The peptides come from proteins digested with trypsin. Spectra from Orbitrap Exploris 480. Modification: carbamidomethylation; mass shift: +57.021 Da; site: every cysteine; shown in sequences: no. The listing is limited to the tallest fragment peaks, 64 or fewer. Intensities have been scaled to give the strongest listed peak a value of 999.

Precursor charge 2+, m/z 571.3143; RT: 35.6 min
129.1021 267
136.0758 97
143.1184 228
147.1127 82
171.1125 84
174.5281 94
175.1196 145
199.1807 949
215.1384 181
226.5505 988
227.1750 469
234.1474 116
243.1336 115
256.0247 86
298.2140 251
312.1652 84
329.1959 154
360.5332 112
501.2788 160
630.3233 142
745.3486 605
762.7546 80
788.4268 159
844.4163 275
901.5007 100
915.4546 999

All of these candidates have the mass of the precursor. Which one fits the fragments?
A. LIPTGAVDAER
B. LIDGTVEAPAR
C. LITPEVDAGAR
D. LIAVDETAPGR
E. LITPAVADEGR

Which one? D, LIAVDETAPGR. How many b and y ions match? 3 for A, 3 for B, 3 for C, 9 for D and 3 for E.

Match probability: 99%
Marked peaks: AV-CO internal 143.1184, AV internal 171.1125, y1 175.1196, a2 199.1807, b2 227.1750, b3 298.2140, y3-NH3 312.1652, y3 329.1959, y5 501.2788, y6 630.3233, y7 745.3486, y8 844.4163, y9 915.4546